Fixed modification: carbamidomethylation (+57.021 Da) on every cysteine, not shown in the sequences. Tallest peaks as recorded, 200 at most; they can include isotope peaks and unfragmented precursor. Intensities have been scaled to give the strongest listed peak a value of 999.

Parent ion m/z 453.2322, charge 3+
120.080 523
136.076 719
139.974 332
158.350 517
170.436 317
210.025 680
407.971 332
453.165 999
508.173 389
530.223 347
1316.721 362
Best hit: AAQENGTVAINNR (about even)
Fragment matches: no assignments

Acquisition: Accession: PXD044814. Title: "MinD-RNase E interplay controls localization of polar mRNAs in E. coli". The sample is from Escherichia coli. Recorded for this sample: strain: chi1488 (minicell-producing); material: minicells (cell poles); extract: anti-GFP pull-down of MS2-GFP-bound RNA, on-bead tryptic digest. Peptides were produced with trypsin as the protease. Mass spectrometer: Q Exactive Plus. Fragment peaks have been charge-reduced to 1+ wherever their charge could be determined.